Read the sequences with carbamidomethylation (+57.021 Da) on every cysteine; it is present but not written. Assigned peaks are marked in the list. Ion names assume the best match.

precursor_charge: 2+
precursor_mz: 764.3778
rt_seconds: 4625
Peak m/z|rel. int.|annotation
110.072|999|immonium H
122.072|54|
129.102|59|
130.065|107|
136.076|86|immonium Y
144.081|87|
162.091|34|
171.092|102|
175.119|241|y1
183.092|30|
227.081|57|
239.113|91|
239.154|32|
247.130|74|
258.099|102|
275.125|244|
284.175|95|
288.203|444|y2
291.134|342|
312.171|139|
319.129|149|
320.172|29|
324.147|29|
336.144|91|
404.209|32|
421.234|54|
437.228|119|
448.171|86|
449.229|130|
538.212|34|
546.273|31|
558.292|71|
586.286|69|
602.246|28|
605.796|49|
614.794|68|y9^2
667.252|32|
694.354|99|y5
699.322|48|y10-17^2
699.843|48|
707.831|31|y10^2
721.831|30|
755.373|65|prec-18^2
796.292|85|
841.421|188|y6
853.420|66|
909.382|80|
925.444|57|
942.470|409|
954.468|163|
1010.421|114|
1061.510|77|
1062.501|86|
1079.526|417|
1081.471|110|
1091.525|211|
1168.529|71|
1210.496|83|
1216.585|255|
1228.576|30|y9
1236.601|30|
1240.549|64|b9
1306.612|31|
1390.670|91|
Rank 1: IWYHSFYNELR - uncertain, 60%; IWHYSFYNELR - outside chance, 10%; other - outside chance, 30%
Two adjacent residues could be the other way round.
Measured neutral mass: 1526.741 Da

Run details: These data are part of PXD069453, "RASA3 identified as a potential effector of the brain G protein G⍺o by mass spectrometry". The sample analysed here came from Mus musculus. The sample: material: whole brain lysate immunoprecipitate; treatment: anti-Gαo IP, GDP; dose: 100 µM nucleotide; extract: gel plug in-gel tryptic digest. The protein sample was treated with trypsin for digestion. The instrument was Q Exactive Plus.